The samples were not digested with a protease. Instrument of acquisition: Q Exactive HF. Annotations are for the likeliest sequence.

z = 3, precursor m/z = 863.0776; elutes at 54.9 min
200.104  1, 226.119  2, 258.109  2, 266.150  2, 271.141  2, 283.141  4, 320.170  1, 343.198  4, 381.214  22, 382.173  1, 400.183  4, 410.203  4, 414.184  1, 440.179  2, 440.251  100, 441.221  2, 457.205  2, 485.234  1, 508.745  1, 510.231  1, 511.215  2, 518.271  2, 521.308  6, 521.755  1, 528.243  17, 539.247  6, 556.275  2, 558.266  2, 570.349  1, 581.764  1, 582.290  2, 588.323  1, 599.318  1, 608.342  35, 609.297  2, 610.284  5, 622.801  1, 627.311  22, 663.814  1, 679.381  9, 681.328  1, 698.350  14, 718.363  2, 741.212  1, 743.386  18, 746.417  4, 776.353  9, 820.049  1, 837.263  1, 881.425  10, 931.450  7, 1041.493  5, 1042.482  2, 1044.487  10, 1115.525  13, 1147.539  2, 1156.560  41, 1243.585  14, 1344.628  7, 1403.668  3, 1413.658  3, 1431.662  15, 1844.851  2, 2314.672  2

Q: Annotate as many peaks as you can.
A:
381.214: y4
518.271: y5
743.386: y7
931.450: y9
1156.560: y11
320.170: b2
718.363: b6
881.425: b7
441.221: b7^2
1044.487: b8
1115.525: b9
558.266: b9^2
1243.585: b10
1344.628: b11
1431.662: b12
1844.851: b16
266.150: y3-18
1042.482: y10-17
663.814: b11-18^2
1413.658: b12-18
1403.668: a12
271.141: internal QAA
283.141: internal PQG

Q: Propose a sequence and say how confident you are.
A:
#1 YRQQAAYYAQTSPQGMPQHPPAP (0.99)

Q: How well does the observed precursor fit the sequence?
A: The expected m/z is 863.0764, making the error +1.4 ppm.